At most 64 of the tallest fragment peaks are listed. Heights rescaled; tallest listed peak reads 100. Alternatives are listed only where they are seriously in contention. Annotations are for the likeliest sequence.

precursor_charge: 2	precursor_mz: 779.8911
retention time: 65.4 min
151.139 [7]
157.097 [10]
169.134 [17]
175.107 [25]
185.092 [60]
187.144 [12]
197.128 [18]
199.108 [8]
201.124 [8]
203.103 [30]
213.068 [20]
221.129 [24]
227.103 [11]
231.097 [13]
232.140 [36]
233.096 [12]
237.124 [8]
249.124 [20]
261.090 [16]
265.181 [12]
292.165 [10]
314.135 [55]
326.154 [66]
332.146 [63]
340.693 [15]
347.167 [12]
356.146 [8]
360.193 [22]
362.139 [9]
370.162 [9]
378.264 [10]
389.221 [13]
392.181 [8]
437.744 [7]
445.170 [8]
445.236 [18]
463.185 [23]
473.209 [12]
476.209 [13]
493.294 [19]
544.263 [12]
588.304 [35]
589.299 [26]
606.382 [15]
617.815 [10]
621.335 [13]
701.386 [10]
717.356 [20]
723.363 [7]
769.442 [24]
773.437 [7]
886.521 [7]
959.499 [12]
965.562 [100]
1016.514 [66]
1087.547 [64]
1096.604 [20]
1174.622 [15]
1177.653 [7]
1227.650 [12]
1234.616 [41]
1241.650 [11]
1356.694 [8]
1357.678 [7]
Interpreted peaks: {"151.139": "y1 +K(+4.03)", "265.181": "y2 +N", "378.264": "y3 +L", "493.294": "y4 +D", "606.382": "y5 +L", "769.442": "y6 +Y", "965.562": "y8 +PV", "1096.604": "y9 +M", "1227.650": "y10 +M", "1356.694": "y11 +E", "203.103": "b2 +TT", "332.146": "b3 +E", "463.185": "b4 +M", "185.092": "b2-H2O", "314.135": "b3-H2O", "445.170": "b4-H2O", "175.107": "a2", "360.193": "int. PVY", "362.139": "int. TEM", "392.181": "int. YLD", "588.304": "int. PVYLD", "701.386": "int. PVYLDL"}
Candidate sequences:
  TTEMMPVYLDLNK(+4.03) [99%]
PTMs: a SILAC label on K13
Formula: C68H107[2H]4N15O22S2
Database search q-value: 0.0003
Residues whose order the peaks leave open: P6-V7

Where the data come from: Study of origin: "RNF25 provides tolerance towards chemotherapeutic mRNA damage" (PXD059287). Sample: Homo sapiens. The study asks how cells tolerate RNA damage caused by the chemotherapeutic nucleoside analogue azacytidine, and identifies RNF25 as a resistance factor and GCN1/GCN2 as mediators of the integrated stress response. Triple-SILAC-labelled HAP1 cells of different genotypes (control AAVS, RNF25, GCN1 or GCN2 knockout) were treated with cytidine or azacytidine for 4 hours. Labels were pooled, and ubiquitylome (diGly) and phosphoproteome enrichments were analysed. SILAC HAP1 lysates (RIPA, 500 mM NaCl, sonication) pooled 1:1:1, acetone precipitated, trypsin digested; diGly antibody or TiO2 enrichment, SCX fractionation, StageTips; nanoLC C18 55 cm, DDA top15 HCD on Orbitrap. The proteins underwent trypsin digestion. Run on Q Exactive Plus, fragmented with HCD.